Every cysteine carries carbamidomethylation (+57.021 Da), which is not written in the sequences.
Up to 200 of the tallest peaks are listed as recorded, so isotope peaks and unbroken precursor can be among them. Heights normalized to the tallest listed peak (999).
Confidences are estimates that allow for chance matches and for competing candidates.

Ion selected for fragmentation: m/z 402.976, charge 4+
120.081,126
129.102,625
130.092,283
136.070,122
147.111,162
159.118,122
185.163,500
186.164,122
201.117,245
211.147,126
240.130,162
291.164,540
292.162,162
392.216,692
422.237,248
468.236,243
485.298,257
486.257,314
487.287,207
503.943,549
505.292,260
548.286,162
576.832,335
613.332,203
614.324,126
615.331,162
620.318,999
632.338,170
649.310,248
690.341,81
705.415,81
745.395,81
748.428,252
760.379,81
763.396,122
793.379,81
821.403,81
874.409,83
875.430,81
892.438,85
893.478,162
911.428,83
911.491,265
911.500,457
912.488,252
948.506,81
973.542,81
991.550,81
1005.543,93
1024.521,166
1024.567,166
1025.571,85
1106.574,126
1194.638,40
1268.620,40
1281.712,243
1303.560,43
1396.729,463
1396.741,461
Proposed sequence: VIDEKIYKDLTSGK - firm
Modified residues: none
Formula: C72H121N17O24
Monoisotopic mass: 1607.8770 Da
Share of listed intensity explained: 59%
Neutral mass: 1607.875 Da
Assignments:
620.318: y6
392.216: y4
129.102: y1-H2O
503.943: y13(3+)
291.164: y3
185.163: a2
1396.729: y12
576.832: y10(2+)
486.257: IDEK internal
911.491: y8
505.292: y5
912.488: y8 iso1
748.428: y7
422.237: b7-H2O(2+)
1281.712: y11
487.287: y5-H2O
632.338: y11-H2O(2+)
1024.567: y9
147.111: y1
893.478: y8-H2O
186.164: a2 iso1
1025.571: y9 iso1

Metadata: Sample organism: Cyprinus carpio. Digested with trypsin. Acquired on TripleTOF 5600.